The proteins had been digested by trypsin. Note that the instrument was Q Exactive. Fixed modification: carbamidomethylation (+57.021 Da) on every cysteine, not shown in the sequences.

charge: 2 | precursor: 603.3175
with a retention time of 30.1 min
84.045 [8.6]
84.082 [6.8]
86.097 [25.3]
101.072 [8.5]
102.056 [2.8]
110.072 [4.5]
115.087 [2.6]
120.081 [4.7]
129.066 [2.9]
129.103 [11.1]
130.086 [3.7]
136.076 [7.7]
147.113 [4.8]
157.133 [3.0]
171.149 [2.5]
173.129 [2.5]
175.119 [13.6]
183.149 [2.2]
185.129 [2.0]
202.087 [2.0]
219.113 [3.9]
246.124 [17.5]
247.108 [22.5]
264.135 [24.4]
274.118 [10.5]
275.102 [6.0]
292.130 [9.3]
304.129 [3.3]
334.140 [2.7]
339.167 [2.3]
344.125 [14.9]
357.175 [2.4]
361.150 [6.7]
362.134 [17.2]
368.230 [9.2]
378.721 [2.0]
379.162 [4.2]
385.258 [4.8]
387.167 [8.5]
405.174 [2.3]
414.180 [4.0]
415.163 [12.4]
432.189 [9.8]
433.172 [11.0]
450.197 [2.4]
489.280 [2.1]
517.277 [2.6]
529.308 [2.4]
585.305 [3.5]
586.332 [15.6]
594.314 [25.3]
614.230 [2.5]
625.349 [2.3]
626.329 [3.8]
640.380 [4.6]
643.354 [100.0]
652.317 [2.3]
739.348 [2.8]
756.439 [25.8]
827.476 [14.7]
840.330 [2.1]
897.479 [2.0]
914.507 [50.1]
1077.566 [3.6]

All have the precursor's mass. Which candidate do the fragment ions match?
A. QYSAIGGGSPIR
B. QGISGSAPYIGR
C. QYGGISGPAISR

Final answer: A, QYSAIGGGSPIR. Match counts for b and y ions: 13 for A, 2 for B and 4 for C.

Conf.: 99%
Annotated peaks:
| m/z | ion |
|---|---|
| 175.119 | y1 |
| 385.258 | y3 |
| 529.308 | y5 |
| 586.332 | y6 |
| 643.354 | y7 |
| 756.439 | y8 |
| 378.721 | y8++ |
| 827.476 | y9 |
| 914.507 | y10 |
| 1077.566 | y11 |
| 292.130 | b2 |
| 379.162 | b3 |
| 450.197 | b4 |
| 368.230 | y3-NH3 |
| 625.349 | y7-H2O |
| 626.329 | y7-NH3 |
| 897.479 | y10-NH3 |
| 274.118 | b2-H2O |
| 275.102 | b2-NH3 |
| 361.150 | b3-H2O |
| 362.134 | b3-NH3 |
| 432.189 | b4-H2O |
| 433.172 | b4-NH3 |
| 101.072 | a1 |
| 264.135 | a2 |
| 594.314 | p-H2O++ |
| 157.133 | AI-CO internal |
| 185.129 | AI internal |
| 84.045 | imm. Q-NH3 |
| 86.097 | imm. L/I |
| 136.076 | imm. Y |